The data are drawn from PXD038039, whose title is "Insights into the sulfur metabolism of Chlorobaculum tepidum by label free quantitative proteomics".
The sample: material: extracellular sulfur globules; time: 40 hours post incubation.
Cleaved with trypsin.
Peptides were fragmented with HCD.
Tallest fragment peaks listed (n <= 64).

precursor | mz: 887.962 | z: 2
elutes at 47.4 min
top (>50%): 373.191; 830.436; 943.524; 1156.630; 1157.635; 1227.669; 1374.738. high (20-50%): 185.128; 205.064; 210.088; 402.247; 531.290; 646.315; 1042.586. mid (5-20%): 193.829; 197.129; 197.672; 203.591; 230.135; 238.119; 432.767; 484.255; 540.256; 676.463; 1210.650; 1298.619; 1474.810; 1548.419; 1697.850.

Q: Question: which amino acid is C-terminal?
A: Arginine [R].

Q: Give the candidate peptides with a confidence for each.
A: M(ox)GPVFANVILADEINR (0.99)

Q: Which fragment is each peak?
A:
m/z 402.247: y3 +INR
m/z 531.290: y4 +E
m/z 646.315: y5 +D
m/z 830.436: y7 +LA
m/z 943.524: y8 +I
m/z 1042.586: y9 +V
m/z 1156.630: y10 +N
m/z 1227.669: y11 +A
m/z 1374.738: y12 +F
m/z 205.064: b2 +M(ox)G
m/z 1210.650: y11-NH3
m/z 238.119: b3-CH4SO
m/z 484.255: b5-CH4SO
m/z 185.128: internal LA
m/z 197.129: internal PV
m/z 1157.635: y10 isotope

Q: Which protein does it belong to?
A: Magnesium chelatase, subunit I, putative (CT0063, Q8KGA5), residues 108 to 123.

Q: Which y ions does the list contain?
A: y3, y4, y5, y7, y8, y9, y10, y11 and y12.

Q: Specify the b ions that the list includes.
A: b2.